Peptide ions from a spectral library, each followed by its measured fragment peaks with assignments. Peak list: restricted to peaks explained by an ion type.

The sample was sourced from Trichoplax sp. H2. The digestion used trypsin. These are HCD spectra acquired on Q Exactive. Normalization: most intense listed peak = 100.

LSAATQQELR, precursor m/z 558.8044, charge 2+
84.045	9 (E-H2O immonium)
86.097	100 (L/I immonium)
101.071	15 (Q immonium)
102.055	3 (E immonium)
158.091	2 (y1-NH3)
173.128	18 (a2)
175.119	21 (y1)
183.112	28 (b2-H2O)
201.123	20 (b2)
230.113	8 (int(SAA))
254.149	22 (b3-H2O)
288.203	11 (y2)
417.240	3 (y3)
449.739	3 (y8-H2O++)
545.303	13 (y4)
774.406	25 (y6)
845.449	22 (y7)
916.483	16 (y8)
1003.503	12 (y9)
Confidence: near certain, 99%

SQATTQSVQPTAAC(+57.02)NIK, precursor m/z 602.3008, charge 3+
129.102	21 (y1-H2O)
130.086	6 (y1-NH3)
147.112	14 (y1)
159.113	21 (int(SV-CO))
171.112	18 (int(PT-CO))
173.092	6 (int(AT))
187.108	12 (int(SV))
199.071	11 (b2-NH3)
199.108	4 (int(PT))
216.098	54 (b2)
226.119	4 (int(QP))
228.134	19 (int(VQ))
230.114	7 (int(TQ))
270.145	4 (int(PTA))
287.135	18 (b3)
315.166	4 (int(QSV))
341.181	4 (int(PTAA))
374.241	11 (y3)
388.180	5 (b4)
398.202	5 (int(QPTA))
437.725	35 (y8++)
471.220	12 (b5-H2O)
489.227	5 (b5)
492.750	20 (y9-H2O++)
534.270	13 (y4)
605.305	18 (y5)
615.260	5 (int(PTAAC(+57.02)N))
676.345	22 (y6)
686.311	22 (b7-H2O)
704.322	13 (b7)
777.394	22 (y7)
786.368	4 (b8-NH3)
856.433	15 (y8-H2O)
874.444	100 (y8)
984.486	4 (y9-H2O)
985.482	22 (y9-NH3)
1002.509	5 (y9)
Confidence: near certain, 99%

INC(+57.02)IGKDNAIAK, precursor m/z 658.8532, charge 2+
129.102	79 (y1-H2O)
130.086	35 (y1-NH3)
133.043	33 (C(cam) immonium)
147.113	73 (y1)
186.123	6 (int(GK))
200.139	34 (a2)
201.123	8 (y2-NH3)
211.107	19 (b2-NH3)
218.150	100 (y2)
228.134	64 (b2)
246.126	26 (int(C(+57.02)I-CO))
274.121	8 (int(C(+57.02)I))
275.080	17 (int(NC(+57.02)))
331.235	8 (y3)
388.164	77 (b3)
465.275	9 (y9++)
516.312	22 (y5)
536.288	6 (y10-H2O++)
545.288	45 (y10++)
593.793	6 (y11-NH3++)
602.312	43 (y11++)
631.337	17 (y6)
650.339	15 (precursor-NH3++)
759.439	9 (y7)
816.456	91 (y8)
929.541	48 (y9)
986.467	17 (b9)
1089.572	29 (y10)
Confidence: near certain, 99%

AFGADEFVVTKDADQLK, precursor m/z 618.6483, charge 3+
86.097	37 (L/I immonium)
101.071	8 (Q immonium)
102.055	9 (E immonium)
120.081	100 (F immonium)
129.102	20 (y1-H2O)
130.086	9 (y1-NH3)
147.113	13 (y1)
191.118	61 (a2)
219.112	13 (b2)
244.093	6 (int(GAD))
260.196	2 (y2)
276.134	7 (b3)
373.134	2 (int(GADE))
574.320	5 (y5)
818.415	11 (y15++)
918.488	9 (y8)
1017.549	8 (y9)
1116.625	3 (y10)
Confidence: near certain, 99%